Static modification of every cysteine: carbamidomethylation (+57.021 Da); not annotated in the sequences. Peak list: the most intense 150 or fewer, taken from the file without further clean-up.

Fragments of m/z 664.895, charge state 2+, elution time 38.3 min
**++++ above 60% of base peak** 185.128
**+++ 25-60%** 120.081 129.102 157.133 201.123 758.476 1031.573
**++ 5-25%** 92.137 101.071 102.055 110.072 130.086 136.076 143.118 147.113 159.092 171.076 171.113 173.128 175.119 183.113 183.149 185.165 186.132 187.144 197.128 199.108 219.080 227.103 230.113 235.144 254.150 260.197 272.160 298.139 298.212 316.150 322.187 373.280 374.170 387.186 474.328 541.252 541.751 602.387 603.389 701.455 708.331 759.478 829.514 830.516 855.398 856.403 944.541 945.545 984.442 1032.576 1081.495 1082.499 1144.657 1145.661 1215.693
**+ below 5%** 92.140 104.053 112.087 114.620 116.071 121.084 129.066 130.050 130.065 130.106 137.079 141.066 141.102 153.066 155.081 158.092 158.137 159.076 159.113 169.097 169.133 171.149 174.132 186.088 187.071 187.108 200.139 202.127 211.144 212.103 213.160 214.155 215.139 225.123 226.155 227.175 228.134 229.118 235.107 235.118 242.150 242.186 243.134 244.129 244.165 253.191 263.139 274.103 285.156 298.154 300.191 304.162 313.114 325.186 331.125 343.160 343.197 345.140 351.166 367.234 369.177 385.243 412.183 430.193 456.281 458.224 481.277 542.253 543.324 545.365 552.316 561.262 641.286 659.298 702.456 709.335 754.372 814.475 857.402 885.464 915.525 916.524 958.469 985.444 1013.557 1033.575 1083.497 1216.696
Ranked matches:
* IAISDAGVGATLLK (99%)
Formula: C59H105N15O19; Calculated monoisotopic mass: 1327.7711 Da; Matched intensity: 59%; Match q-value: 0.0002; Order taken from the database: none
Peak assignments: internal-AG-CO = 101.071 | internal-AG = 129.066 | y1-H2O = 129.102 | y1-NH3 = 130.086 | y1 = 147.113 | a2 = 157.133 | a2 isotope = 158.137 | internal-DA-CO = 159.076 | internal-IS-CO = 173.128 | internal-IS-CO isotope = 174.132 | internal-IS-H2O = 183.113 | b2 = 185.128 | b2 isotope = 186.132 | internal-DA = 187.071 | internal-TL-CO = 187.144 | internal-TL-H2O = 197.128 | internal-IS = 201.123 | internal-IS isotope = 202.127 | internal-GAT-H2O = 212.103 | internal-TL = 215.139 | internal-LL = 227.175 | internal-AGV = 228.134 | internal-GAT = 230.113 | y2-H2O = 242.186 | internal-AIS-H2O = 254.150 | y2 = 260.197 | internal-AIS = 272.160 | internal-SDA = 274.103 | internal-AGVG = 285.156 | internal-ISD-H2O = 298.139 | b3 = 298.212 | internal-ISD = 316.150 | internal-SDAG = 331.125 | internal-DAGV = 343.160 | internal-GATL = 343.197 | b4-H2O = 367.234 | y3 = 373.280 | b4 = 385.243 | internal-AISD = 387.186 | y4 = 474.328 | y5 = 545.365 | y6 = 602.387 | y6 isotope = 603.389 | y7 = 701.455 | y7 isotope = 702.456 | y8 = 758.476 | y8 isotope = 759.478 | y9 = 829.514 | y9 isotope = 830.516 | y10 = 944.541 | y10 isotope = 945.545 | y11-H2O = 1013.557 | y11 = 1031.573 | y11 isotope = 1032.576 | y11 2nd isotope = 1033.575 | y12 = 1144.657 | y12 isotope = 1145.661 | y13 = 1215.693 | y13 isotope = 1216.696
Likely also present: DMPEFFQEER, 2+, precursor 664.29. Ions: y1 = 175.119 | y2 = 304.162 | y4 = 561.262 | y5 = 708.331 | y6 = 855.398 | y7 = 984.442 | y8 = 1081.495

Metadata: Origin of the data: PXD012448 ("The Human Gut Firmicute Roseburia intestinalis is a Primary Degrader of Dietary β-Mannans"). The material is from Roseburia intestinalis L1-82. The study asks how the gut Firmicute Roseburia intestinalis degrades dietary β-mannans. Cultures grown on YCFA with glucose or acetylated galactoglucomannan (AcGGM) as sole carbon source were compared by label-free proteomics of gel-fractionated proteins. Recorded for this sample: strain: L1-82; genome: PRJNA30005; medium: YCFA with 0.5% acetylated galactoglucomannan; time: mid-exponential phase. The sample was digested using trypsin. Which instrument and fragmentation? Q Exactive and HCD.